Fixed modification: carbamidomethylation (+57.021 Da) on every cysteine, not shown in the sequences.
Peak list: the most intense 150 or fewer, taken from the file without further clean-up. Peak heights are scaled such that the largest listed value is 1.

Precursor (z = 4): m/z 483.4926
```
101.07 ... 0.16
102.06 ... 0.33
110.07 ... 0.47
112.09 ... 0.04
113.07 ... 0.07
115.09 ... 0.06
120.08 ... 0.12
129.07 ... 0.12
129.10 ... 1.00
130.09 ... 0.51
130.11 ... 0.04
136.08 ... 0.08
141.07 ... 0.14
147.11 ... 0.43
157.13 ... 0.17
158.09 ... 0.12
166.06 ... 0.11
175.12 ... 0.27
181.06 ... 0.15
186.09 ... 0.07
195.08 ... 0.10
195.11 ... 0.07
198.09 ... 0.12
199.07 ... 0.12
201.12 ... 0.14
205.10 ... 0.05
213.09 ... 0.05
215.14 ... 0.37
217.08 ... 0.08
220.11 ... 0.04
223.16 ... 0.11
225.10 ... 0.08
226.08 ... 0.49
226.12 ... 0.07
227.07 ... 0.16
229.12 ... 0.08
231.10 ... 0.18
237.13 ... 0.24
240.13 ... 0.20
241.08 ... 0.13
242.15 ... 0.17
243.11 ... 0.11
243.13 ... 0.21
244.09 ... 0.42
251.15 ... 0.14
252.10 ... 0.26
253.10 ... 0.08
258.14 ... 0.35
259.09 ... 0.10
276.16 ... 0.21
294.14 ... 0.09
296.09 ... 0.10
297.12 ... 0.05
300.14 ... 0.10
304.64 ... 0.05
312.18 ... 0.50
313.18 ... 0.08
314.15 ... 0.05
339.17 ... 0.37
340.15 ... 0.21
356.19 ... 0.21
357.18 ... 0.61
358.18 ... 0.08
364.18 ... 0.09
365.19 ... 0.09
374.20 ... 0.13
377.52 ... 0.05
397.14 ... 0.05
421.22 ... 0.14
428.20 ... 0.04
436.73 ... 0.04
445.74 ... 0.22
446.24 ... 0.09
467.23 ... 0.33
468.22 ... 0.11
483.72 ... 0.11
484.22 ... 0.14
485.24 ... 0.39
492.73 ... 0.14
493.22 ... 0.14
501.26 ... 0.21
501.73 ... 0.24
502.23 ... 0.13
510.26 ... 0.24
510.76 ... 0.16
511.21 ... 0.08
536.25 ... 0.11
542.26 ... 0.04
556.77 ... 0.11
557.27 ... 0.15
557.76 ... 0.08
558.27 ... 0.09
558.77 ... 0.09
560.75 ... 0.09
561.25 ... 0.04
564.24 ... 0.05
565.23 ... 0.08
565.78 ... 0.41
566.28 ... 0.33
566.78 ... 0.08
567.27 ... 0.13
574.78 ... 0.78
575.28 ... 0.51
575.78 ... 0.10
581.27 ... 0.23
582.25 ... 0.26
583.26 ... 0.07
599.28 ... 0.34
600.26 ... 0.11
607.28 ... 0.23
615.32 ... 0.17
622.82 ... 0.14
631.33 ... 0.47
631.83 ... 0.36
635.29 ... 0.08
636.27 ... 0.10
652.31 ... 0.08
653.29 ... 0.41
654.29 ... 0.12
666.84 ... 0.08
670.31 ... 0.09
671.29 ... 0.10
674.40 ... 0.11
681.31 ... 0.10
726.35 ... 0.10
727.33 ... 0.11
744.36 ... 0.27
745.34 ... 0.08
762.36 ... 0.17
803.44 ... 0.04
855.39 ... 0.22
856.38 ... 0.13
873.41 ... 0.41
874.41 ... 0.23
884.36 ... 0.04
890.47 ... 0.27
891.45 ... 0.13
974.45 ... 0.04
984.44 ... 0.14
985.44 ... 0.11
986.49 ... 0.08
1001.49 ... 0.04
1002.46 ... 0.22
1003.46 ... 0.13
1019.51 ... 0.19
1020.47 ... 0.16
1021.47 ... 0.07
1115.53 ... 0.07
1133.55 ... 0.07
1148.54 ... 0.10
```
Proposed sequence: QDLQNALEESERNKEK
Match confidence: very high
Alternatives: n/a
Molecular formula: C78H131N25O32
Calculated mass: 1929.9392 Da
Precursor error: +1.1 ppm
Share of listed intensity explained: 56%
Bond coverage: 12 of 15
Protein: Ankycorbin (RAI14, Q9P0K7)
Protein positions: 537-552
Observed mass: 1929.941 Da
Stretches of unproven order: Q1-D2, R12-K14
Annotated peaks: a1 at 101.07, immonium E at 102.06, immonium R-NH3 at 112.09, y1-H2O at 129.10, y1-NH3 at 130.09, y1-H2O iso1 at 130.11, y1 at 147.11, internal-NA-CO at 158.09, internal-NA at 186.09, internal-ES-H2O at 199.07, internal-LE-CO at 215.14, internal-ES at 217.08, b2-H2O at 226.08, b2-NH3 at 227.07, internal-EE-CO at 231.10, internal-EE-H2O at 241.08, internal-LQ at 242.15, internal-QN at 243.11, internal-LE at 243.13, b2 at 244.09, y2-H2O at 258.14, internal-EE at 259.09, y2 at 276.16, internal-QNA at 314.15, b3-H2O at 339.17, b3-NH3 at 340.15, internal-LQN at 356.19, b3 at 357.18, b3 iso1 at 358.18, y10^3 at 421.22, y7-H2O^2 at 436.73, y7^2 at 445.74, b4-H2O at 467.23, b4 at 485.24, y8-H2O^2 at 501.26, y8^2 at 510.26, y8^2 iso1 at 510.76, y9-H2O^2 at 565.78, y9-H2O^2 iso1 at 566.28, y9-H2O^2 iso2 at 566.78, y9^2 at 574.78, y9^2 iso1 at 575.28, y9^2 iso2 at 575.78, b5-H2O at 581.27, b5-NH3 at 582.25, b5-NH3 iso1 at 583.26, b5 at 599.28, y10^2 at 631.33, y10^2 iso1 at 631.83, b6-H2O at 652.31, b6-NH3 at 653.29, b6-NH3 iso1 at 654.29, y11^2 at 666.84, b6 at 670.31, y5 at 674.40, y6 at 803.44, y7 at 890.47, y8-H2O at 1001.49, y8 at 1019.51

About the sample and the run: This one is from Homo sapiens. enzyme=trypsin. Fragmentation: HCD.